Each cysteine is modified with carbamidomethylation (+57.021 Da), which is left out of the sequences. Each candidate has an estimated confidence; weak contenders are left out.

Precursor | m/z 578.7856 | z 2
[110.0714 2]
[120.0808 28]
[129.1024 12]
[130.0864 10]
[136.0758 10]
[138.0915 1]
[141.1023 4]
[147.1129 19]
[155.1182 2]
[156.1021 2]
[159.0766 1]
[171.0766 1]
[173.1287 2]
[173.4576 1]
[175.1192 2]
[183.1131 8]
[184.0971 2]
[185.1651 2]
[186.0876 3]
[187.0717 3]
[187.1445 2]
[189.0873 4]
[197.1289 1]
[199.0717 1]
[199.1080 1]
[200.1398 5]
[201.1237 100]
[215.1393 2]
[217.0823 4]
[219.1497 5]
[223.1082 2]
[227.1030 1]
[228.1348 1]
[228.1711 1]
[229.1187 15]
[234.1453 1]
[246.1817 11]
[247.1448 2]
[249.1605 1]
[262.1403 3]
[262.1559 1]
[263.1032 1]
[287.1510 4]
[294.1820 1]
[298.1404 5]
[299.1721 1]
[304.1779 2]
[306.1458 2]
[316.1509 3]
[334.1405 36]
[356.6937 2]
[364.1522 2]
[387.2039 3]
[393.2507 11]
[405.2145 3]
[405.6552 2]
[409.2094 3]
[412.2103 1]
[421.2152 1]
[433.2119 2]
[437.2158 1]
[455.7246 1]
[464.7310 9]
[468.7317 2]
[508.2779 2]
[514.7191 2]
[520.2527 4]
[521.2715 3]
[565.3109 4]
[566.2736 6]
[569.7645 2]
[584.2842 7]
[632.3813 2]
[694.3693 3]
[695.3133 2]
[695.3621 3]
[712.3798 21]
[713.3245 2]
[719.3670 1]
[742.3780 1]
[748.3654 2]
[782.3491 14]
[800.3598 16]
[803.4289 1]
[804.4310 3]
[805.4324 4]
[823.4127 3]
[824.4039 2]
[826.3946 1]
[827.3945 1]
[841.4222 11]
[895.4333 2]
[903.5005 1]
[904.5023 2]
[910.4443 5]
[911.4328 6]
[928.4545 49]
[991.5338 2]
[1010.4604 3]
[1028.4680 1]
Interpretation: DLSEFRFDK (99%)
Modifications: none | Error: +0.5 ppm | Intensity explained: 61% | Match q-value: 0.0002 | Protein: Transcriptional regulator, DeoR family (lacR, D5RB96) | Neutral mass: 1155.557 Da | Order taken from the database: none
Annotation:
  201.1237 a2
  928.4545 y7
  120.0808 imm. F
  712.3798 y5
  147.1129 y1
  229.1187 b2
  129.1024 y1-H2O
  841.4222 y6
  130.0864 y1-NH3
  464.7310 y7++
  911.4328 y7-NH3
  566.2736 internal FRFD
  910.4443 y7-H2O
  298.1404 b3-H2O
  520.2527 internal SEFR
  217.0823 internal SE
  565.3109 y4
  189.0873 internal SE-CO
  409.2094 y3
  823.4127 y6-H2O
  262.1403 y2
  521.2715 y8++
  1010.4604 b8
  316.1509 b3
  694.3693 y5-H2O
  824.4039 y6-NH3
  895.4333 b7
  748.3654 b6
  304.1779 internal FR
  356.6937 y5++
  364.1522 internal SEF
  263.1032 internal FD
  455.7246 y7-H2O++
  412.2103 y6-H2O++
  421.2152 y6++
  199.0717 internal SE-H2O

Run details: Source organism: Fusobacterium nucleatum subsp. nucleatum ATCC 23726. Experimental condition: strain: ATCC 23726; material: cells; genome: NZ_CP028109.1. For digestion, trypsin was used. Spectra were recorded on Orbitrap Fusion using HCD fragmentation.